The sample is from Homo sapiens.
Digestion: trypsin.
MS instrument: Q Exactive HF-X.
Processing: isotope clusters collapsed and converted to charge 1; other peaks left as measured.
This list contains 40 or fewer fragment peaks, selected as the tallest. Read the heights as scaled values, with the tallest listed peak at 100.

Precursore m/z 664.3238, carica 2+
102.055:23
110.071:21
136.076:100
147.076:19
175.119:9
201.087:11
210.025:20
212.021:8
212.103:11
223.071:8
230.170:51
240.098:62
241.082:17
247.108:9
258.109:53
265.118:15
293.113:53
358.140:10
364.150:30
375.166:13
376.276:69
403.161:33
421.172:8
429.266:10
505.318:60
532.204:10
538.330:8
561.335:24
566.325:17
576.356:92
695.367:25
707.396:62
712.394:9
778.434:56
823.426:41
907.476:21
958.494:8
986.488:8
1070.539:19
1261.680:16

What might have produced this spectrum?
EQYEAMAEK(+229.16) [very strong]

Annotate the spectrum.
376.276  y1
505.318  y2
576.356  y3
707.396  y4
778.434  y5
907.476  y6
1070.539  y7
258.109  b2
421.172  b3
240.098  b2-H2O
241.082  b2-NH3
403.161  b3-H2O
532.204  b4-H2O
102.055  a1
201.087  internal EA
265.118  internal YE-CO
293.113  internal YE
364.150  internal YEA
136.076  immonium Y
230.170  whole tag

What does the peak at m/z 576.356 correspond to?
Identity of m/z 576.356: y3 - the last 3 residues (AEK), charge 1+.

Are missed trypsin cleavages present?
No, none.